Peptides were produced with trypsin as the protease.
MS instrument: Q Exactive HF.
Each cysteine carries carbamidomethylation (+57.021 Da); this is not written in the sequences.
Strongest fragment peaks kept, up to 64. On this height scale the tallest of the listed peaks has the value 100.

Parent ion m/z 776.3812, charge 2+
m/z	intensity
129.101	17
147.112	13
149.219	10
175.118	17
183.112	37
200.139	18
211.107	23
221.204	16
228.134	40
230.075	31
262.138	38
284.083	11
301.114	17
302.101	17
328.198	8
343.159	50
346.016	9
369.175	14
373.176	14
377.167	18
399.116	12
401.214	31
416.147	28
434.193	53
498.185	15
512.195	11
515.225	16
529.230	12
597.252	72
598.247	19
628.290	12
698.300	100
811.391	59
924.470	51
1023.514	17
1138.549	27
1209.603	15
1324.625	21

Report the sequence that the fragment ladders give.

The precursor at m/z 776.3812 with charge 2+ has a neutral mass of 1550.748 Da.

y fragments, read from the C-terminus, starting with one water and one proton (19.018):
y1 147.112: +128.094 = K
y2 262.138: +115.026 = D
y3 377.167: +115.029 = D
y4 434.193: +57.026 = G
y5 597.252: +163.059 = Y
y6 698.300: +101.048 = T
y7 811.391: +113.091 = L/I
y8 924.470: +113.079 = L/I
y10 1138.549: +214.079 = tentatively D + V, order unknown
y11 1209.603: +71.054 = A
y12 1324.625: +115.022 = D
From the last y ion up to MH+: 227.13 = tentatively A + R, or L/I + N, or Q + V, order unknown

Reading from the N-terminal end, the b series starts at a proton (1.007):
b2 228.134: +227.127 = tentatively A + R, or L/I + N, or Q + V, order unknown
b3 343.159: +115.025 = D
b? 529.230: +186.071 = tentatively W, or A + D, or E + G, order unknown
b? 628.290: +99.060 = V

Across the two ladders, b 529.230 to the complement of y 1138.549: 115.02 = D

The steps fix [227.127]DADVLLTYGDDK, where a mass stands for residues that they leave open. I and L are not distinguished.

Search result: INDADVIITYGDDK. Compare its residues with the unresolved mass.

227.127 Da is IN, whose residues add up to 227.127.
The peptide's calculated mass is 1550.746 Da.

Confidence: almost certain
Fragment assignments:
147.11 y1
262.14 y2
377.17 y3
434.19 y4
597.25 y5
698.30 y6
811.39 y7
924.47 y8
1138.55 y10
1209.60 y11
1324.63 y12
228.13 b2
343.16 b3
529.23 b5
628.29 b6
129.10 y1-18
211.11 b2-17
512.20 b5-17
200.14 a2
230.08 internal ND
301.11 internal NDA
302.10 internal DAD